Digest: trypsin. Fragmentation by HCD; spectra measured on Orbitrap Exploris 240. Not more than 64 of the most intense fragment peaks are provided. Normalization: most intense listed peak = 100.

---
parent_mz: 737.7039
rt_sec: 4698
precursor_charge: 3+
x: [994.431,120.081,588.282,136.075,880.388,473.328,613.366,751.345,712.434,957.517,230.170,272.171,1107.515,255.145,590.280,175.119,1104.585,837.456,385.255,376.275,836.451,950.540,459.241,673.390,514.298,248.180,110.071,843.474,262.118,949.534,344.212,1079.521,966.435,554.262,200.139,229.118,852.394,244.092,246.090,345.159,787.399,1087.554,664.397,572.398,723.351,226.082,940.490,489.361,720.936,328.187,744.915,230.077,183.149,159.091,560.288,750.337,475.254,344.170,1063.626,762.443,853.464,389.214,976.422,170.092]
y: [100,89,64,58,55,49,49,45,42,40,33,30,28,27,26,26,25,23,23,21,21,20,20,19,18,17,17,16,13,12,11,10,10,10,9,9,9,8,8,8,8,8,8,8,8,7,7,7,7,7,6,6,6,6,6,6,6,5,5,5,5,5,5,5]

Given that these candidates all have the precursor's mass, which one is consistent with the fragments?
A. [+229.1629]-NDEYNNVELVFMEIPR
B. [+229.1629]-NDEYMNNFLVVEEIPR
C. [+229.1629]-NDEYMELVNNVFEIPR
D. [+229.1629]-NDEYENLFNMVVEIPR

D, sequence [+229.1629]-NDEYENLFNMVVEIPR. Ion matches (b and y): 8 for A, 8 for B, 8 for C and 16 for D.

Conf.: 99%
Peak assignments: b6 994.431, imm F 120.081, b3 588.282, imm Y 136.075, b5 880.388, y5 613.366, b4 751.345, y6 712.434, y8 957.517, whole tag 230.170, y2 272.171, b7 1107.515, y2-NH3 255.145, y1 175.119, y9 1104.585, y3 385.255, b2 459.241, y4 514.298, y7 843.474, FN internal 262.118, b1 344.212, a7 1079.521, a6 966.435, VE internal 229.118, a5 852.394, EN internal 244.092, NM internal 246.090, NMV internal 345.159, y9-NH3 1087.554, a4 723.351, EN-H2O internal 226.082, y8-NH3 940.490, VVE internal 328.187, a3 560.288, b6-H2O 976.422